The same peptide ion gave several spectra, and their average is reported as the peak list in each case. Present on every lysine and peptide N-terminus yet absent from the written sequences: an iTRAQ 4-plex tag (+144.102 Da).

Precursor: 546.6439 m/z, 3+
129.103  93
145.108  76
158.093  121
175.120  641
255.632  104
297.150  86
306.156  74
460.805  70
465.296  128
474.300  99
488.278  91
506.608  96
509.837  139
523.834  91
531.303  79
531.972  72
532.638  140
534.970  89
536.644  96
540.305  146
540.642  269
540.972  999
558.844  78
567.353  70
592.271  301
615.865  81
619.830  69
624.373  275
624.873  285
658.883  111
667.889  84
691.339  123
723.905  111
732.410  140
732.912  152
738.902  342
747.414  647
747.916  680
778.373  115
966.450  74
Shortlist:
* VRKSTSVSNSER [99%]
Elemental formula: C61[13C]6H120N22[15N]2O23; Theoretical neutral mass: 1636.9100 Da; Explained intensity: 57%; Residues whose order the peaks leave open: V1-R2, S4-T5
Labelled peaks: 145.108 cleaved tag | 158.093 y1-17 | 175.120 y1 | 465.296 b6-18(2+) | 474.300 b6(2+) | 523.834 b7(2+) | 540.642 precursor-18(3+) | 540.972 precursor-17(3+) | 567.353 b8(2+) | 592.271 y5 | 615.865 b9-17(2+) | 619.830 y10(2+) | 624.373 b9(2+) | 624.873 b9(2+) M+1 | 658.883 b10-18(2+) | 667.889 b10(2+) | 691.339 y6 | 732.410 b11(2+) | 732.912 b11(2+) M+1 | 778.373 y7 | 966.450 y9

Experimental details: The sample originates from Plasmodium falciparum. Precursor fragmentation: HCD.